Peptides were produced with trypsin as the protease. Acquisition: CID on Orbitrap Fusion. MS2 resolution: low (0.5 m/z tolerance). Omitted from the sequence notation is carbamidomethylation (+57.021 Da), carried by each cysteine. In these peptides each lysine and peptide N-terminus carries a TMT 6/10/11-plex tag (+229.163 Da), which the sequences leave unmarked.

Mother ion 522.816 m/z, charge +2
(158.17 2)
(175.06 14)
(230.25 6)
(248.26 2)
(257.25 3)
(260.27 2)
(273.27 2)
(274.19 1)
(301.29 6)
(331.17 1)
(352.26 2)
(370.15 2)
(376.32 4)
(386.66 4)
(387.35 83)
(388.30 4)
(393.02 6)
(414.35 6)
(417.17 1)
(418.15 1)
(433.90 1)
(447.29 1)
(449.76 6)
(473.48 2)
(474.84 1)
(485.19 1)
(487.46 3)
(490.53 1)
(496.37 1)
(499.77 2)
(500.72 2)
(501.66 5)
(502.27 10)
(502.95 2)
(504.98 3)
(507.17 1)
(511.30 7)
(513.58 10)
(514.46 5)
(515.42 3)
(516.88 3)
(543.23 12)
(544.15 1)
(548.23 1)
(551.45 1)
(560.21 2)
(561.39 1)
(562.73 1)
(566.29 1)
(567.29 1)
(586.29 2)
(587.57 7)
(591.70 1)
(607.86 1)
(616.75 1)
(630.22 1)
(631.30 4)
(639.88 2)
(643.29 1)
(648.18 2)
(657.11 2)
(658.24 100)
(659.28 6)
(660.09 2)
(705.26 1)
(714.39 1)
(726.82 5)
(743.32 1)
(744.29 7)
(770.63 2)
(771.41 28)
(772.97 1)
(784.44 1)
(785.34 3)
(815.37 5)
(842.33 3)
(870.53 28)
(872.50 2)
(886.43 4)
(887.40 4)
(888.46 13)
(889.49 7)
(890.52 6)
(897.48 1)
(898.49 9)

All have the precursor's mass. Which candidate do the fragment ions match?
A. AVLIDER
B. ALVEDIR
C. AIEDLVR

(C)
How many b and y ions match? 5 for A, 7 for B and 12 for C.

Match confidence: 99%
Peak labels:
658.24 b4
387.35 y3
771.41 b5
870.53 b6
175.06 y1
543.23 b3
513.58 parent-H2O²⁺
502.27 y4
744.29 y6
659.28 b4 isotope
301.29 b1
414.35 b2
388.30 y3 isotope
631.30 y5
273.27 a1
544.15 b3 isotope